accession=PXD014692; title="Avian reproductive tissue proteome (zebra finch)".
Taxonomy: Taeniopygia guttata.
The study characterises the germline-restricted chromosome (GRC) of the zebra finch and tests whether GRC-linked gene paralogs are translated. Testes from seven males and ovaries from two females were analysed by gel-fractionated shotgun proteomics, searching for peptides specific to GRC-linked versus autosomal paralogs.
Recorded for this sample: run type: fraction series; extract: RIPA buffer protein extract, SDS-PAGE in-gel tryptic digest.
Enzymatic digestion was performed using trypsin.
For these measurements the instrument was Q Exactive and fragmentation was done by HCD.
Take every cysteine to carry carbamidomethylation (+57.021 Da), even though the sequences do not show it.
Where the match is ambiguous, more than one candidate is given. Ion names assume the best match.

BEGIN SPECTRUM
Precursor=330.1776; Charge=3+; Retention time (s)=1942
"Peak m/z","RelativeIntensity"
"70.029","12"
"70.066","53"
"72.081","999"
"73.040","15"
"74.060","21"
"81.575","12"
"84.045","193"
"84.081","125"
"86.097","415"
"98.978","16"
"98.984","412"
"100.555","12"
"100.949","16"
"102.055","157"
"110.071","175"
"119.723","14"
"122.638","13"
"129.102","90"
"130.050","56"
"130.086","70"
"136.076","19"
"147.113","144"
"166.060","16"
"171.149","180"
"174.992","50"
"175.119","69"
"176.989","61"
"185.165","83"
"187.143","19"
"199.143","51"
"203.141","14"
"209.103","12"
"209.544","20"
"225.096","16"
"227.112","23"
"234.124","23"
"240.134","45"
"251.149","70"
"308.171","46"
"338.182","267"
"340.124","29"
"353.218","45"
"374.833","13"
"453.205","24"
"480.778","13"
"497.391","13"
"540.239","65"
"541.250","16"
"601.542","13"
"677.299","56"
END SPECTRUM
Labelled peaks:
- y1 +R, 175.119
- y2 +Y, 338.182
- y3 +D, 453.205
- y3++, 227.112
- y4 +S, 540.239
- y5 +H, 677.299
- b2 +VV, 199.143
- a2, 171.149
- internal-HS, 225.096
- internal-IH, 251.149
- internal-HSD, 340.124
- immonium V, 72.081
- immonium L/I, 86.097
- immonium H, 110.071
- immonium Y, 136.076
Peptide: VVIHSDYR 0.99
Formula: C44H69N13O13; Precursor mass error: -2.8 ppm; Intensity explained: 56%; Bonds covered: 6 of 7; Precursor neutral mass: 987.511 Da; Order not fixed by the main ion series: none